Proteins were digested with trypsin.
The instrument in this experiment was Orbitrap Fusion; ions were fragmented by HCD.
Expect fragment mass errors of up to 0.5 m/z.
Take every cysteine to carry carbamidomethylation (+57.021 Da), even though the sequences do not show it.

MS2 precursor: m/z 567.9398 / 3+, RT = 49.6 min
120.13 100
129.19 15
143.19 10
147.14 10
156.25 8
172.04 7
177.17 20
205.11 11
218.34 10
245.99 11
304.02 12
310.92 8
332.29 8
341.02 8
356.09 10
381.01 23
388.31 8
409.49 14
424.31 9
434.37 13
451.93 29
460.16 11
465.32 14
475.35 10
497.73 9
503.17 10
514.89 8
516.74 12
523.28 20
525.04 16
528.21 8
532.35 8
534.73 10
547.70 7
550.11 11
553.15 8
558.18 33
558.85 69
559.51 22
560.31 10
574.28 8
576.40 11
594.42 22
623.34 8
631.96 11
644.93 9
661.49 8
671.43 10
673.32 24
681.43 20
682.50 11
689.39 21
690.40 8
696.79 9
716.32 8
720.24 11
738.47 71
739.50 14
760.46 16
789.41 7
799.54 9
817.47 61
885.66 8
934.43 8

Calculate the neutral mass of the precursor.
(m/z − 1.00728) × 3 = 1700.798 Da.

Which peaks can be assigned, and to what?
120.13: imm. F, 129.19: y1-18, 147.14: y1, 218.34: y2, 381.01: b7^2, 409.49: b8^2, 434.37: y9-18^2 or y4-18, 523.28: y5, 576.40: y6-18 or b5, 594.42: y6, 661.49: b14^2, 681.43: y7, 682.50: y7 isotope, 689.39: b6, 690.40: b6 isotope, 738.47: y8, 739.50: y8 isotope, 760.46: b7, 789.41: a8, 817.47: b8, 885.66: y9

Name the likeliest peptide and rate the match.
M(ox)AHYGLAGFGSAAAYAK
Reliability: 98%
Other contenders: none close

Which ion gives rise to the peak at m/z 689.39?
The peak at m/z 689.39 is the ion b6, which here means the first 6 residues (MAHYGL), charge 1+.

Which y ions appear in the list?
y1, y2, y5, y6, y7, y8 and y9.

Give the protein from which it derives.
Ferritin-like domain-containing protein (KEC54_06445, A0A1P8QJF5), residues 111 to 127; the same sequence is also encoded elsewhere (other genes: 1).

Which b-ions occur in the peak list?
b6, b7, b8 and b14.